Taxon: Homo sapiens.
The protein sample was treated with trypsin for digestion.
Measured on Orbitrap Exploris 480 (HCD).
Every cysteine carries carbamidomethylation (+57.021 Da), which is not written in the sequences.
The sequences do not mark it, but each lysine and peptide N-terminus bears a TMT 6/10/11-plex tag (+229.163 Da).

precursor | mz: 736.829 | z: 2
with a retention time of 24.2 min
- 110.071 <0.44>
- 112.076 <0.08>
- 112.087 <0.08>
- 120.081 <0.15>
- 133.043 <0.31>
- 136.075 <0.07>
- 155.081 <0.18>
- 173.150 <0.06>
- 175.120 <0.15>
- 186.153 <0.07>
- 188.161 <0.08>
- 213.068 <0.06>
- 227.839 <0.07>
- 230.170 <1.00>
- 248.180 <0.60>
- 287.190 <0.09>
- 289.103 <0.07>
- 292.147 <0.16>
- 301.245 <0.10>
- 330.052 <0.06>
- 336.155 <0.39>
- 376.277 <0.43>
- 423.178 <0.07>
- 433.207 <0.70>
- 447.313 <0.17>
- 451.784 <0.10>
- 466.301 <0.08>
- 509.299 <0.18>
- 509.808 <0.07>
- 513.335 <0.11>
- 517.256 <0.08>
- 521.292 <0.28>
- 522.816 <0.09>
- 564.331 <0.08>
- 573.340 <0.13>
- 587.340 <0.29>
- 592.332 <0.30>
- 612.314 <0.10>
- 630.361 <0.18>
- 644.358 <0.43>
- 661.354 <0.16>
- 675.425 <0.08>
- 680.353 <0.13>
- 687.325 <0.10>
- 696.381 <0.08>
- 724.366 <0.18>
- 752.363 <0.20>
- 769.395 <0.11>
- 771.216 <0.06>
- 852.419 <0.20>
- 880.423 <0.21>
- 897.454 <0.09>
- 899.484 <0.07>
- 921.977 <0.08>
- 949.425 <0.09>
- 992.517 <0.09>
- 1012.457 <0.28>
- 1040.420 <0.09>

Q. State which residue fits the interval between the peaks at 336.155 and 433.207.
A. The separation is 97.052, consistent with proline (P) at residue mass 97.053.

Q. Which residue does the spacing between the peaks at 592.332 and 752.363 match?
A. The spacing of 160.031 matches cysteine (C) with carbamidomethylation, whose residue mass is 160.031.

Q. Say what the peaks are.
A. tag ion = 230.17, y4 = 433.21, y3 = 336.16, imm. C(cam) = 133.04, b4 = 592.33, b3 = 521.29, b6 = 880.42, b5 = 752.36, a6 = 852.42, a5 = 724.37, imm. F = 120.08, b1 = 287.19, a4 = 564.33, imm. Y = 136.08

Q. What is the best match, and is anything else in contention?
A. GSFACQCPPGY, high, 99%

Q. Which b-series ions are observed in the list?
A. b1, b3, b4, b5 and b6.

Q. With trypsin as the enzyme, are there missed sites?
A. None present.